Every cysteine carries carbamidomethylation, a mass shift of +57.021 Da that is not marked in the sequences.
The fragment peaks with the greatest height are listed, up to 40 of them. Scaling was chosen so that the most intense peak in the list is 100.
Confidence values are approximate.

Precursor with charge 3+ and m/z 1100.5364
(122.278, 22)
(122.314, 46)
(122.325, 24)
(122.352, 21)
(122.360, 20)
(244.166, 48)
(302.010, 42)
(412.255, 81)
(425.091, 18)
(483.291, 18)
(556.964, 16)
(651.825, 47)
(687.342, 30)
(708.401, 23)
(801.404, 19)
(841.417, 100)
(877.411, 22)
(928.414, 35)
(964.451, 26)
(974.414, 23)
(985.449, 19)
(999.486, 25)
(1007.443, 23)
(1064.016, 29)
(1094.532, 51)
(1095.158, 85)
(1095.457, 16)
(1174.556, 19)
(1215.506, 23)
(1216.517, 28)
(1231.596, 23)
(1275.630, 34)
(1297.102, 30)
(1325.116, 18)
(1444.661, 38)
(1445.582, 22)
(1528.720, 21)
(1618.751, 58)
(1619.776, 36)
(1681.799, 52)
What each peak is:
m/z 244.166: y2
m/z 412.255: y4
m/z 483.291: y5
m/z 651.825: b13 2+
m/z 687.342: b14 2+
m/z 708.401: y8
m/z 841.417: y17 2+
m/z 877.411: b8
m/z 964.451: b9
m/z 999.486: y21 2+
m/z 1094.532: precursor-H2O 3+
m/z 1174.556: y12
m/z 1231.596: b12
m/z 1275.630: y13
m/z 1325.116: b27 2+
m/z 1444.661: b30 2+
m/z 1528.720: b32 2+
m/z 1618.751: b17
m/z 1681.799: y17
Possible peptides:
1. SRPQASSYSPAVAASSAPATHTSYSEGPAAPAPK, probability 90%
Formula: C142H219N41O50
Monoisotopic mass: 3298.5854 Da
Precursor mass error: +0.6 ppm
Cleavages seen: 13 of 33
Protein's organism: Homo sapiens
Residues the ladder does not order: S1-Y8, P10-V12, S15-A17, P18-H21, S23-E26, P28-A29, P31-A32, P33-K34

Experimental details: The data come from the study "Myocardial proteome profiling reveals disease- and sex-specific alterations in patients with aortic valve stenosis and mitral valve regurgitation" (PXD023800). Species sampled: Homo sapiens. Experimental condition: run type: pooled QC; method: Q Exactive HF-X, label-free data-dependent acquisition, unfractionated. Proteolysis: trypsin. Fragmented using HCD.